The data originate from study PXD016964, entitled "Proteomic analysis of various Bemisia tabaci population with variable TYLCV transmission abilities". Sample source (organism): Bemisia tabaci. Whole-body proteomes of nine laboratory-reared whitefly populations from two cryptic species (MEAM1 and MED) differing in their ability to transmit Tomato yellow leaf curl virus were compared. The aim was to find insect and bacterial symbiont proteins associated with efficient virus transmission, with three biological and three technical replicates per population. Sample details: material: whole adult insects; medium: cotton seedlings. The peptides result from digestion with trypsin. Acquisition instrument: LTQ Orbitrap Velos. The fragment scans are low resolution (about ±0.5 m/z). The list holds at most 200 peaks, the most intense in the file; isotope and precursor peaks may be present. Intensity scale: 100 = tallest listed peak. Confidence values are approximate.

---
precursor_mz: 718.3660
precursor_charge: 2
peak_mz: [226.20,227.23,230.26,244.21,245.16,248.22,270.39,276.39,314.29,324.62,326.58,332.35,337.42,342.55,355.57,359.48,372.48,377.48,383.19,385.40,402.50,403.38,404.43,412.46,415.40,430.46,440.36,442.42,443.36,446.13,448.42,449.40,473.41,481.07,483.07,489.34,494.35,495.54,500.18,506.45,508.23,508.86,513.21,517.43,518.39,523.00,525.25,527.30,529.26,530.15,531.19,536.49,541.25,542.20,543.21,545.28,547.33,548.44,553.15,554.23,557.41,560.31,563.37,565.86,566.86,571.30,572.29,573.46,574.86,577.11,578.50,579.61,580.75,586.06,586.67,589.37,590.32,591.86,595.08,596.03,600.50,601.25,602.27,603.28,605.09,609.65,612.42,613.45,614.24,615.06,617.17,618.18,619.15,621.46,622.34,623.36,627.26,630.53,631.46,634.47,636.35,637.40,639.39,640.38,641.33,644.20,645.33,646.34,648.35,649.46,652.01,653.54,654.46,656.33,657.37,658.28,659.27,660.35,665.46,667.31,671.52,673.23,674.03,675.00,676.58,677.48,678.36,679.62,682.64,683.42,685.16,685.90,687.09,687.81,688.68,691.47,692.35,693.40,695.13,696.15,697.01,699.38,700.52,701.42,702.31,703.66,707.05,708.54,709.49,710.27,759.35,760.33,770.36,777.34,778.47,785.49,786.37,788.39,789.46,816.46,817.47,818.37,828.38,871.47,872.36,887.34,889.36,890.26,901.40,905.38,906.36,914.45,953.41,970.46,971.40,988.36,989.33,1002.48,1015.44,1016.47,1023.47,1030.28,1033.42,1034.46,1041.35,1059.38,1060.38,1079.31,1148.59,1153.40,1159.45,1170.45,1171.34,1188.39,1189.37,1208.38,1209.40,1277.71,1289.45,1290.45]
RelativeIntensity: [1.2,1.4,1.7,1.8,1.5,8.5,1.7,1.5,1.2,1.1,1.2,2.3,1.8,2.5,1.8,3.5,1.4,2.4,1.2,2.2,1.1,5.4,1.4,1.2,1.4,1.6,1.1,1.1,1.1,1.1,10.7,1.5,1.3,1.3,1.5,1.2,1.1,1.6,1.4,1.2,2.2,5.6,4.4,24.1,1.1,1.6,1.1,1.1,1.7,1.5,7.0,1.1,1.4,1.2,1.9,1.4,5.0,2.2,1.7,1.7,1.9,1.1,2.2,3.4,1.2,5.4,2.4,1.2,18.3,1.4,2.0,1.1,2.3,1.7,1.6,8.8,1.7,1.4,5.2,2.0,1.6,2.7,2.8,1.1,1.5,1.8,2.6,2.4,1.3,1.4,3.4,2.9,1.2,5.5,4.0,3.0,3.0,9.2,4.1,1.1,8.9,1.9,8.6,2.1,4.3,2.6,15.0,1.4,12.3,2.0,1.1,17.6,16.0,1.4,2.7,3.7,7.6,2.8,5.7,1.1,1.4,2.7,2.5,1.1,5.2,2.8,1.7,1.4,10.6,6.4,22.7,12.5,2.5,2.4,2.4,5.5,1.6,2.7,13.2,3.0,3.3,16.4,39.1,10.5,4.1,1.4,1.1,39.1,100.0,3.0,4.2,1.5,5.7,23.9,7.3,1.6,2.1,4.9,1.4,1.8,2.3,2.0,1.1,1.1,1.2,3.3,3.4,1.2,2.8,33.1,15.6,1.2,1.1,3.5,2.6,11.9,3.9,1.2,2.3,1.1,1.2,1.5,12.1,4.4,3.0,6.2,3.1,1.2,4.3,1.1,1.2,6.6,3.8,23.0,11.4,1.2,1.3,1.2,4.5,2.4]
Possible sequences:
- ASEDKKETVAETK | firm
Formula: C59H102N16O25
Theoretical neutral mass: 1434.7202 Da
Precursor mass error: -1.9 ppm
Share of listed intensity explained: 47%
Order not shown by the fragments: none
What each peak is: y2 +TK at 248.22, y4 +AE at 448.42, y5 +V at 547.33, y6 +T at 648.35, y7 +E at 777.34, y8 +K at 905.38, y9 +K at 1033.42, y9^2 at 517.43, y10 +D at 1148.59, y10^2 at 574.86, y11^2 +E at 639.39, y12^2 +S at 682.64, b5 at 531.19, b6 +K at 659.27, b7 +E at 788.39, b8 +T at 889.36, b9 +V at 988.36, b10 +A at 1059.38, b11 +E at 1188.39, b12 +T at 1289.45, b12^2 at 645.33, y7-H2O at 759.35, y8-H2O at 887.34, y9-H2O at 1015.44, b5-H2O at 513.21, b7-H2O at 770.36, b9-H2O at 970.46, b10-H2O at 1041.35, b11-H2O at 1170.45, p-H2O^2 at 709.49, y4 iso1 at 449.40, y5 iso1 at 548.44, y6 iso1 at 649.46, b6 iso1 at 660.35, y7-H2O iso1 at 760.33, y7 iso1 at 778.47, b7 iso1 at 789.46, b8 iso1 at 890.26, y8 iso1 at 906.36, b9 iso1 at 989.33, y9-H2O iso1 at 1016.47, y9 iso1 at 1034.46, b10 iso1 at 1060.38, b11 iso1 at 1189.37, b12 iso1 at 1290.45